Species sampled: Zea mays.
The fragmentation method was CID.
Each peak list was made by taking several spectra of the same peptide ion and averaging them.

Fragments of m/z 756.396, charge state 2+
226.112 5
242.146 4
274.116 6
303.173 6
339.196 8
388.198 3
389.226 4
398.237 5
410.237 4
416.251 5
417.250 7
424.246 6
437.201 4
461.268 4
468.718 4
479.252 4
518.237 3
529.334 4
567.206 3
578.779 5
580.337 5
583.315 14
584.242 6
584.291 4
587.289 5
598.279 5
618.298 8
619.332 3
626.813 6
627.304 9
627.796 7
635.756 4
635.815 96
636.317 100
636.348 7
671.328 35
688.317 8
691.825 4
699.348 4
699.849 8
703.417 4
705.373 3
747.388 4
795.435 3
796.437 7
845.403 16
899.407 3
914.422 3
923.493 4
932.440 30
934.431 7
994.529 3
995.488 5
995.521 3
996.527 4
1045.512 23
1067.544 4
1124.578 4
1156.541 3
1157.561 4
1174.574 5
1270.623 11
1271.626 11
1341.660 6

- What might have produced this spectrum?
  #1 AVAPQLSFDGHLEK 99%

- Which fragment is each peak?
  226.11 (PQ internal) | 242.15 (b3) | 339.20 (b4) | 410.24 (APQL internal) | 437.20 (GHLE internal) | 578.78 (y10-NH3 2+) | 580.34 (b6) | 583.32 (y5) | 587.29 (y10 2+) | 626.81 (y11-H2O 2+) | 627.30 (y11-NH3 2+) | 627.80 (y11-NH3 2+ isotope) | 635.82 (y11 2+) | 636.32 (y11 2+ isotope) | 671.33 (y12 2+) | 688.32 (PQLSFD internal) | 747.39 (precursor-H2O 2+) | 845.40 (y7) | 914.42 (y8-H2O) | 932.44 (y8) | 1045.51 (y9) | 1156.54 (y10-NH3) | 1157.56 (y10-NH3 isotope) | 1270.62 (y11) | 1271.63 (y11 isotope) | 1341.66 (y12)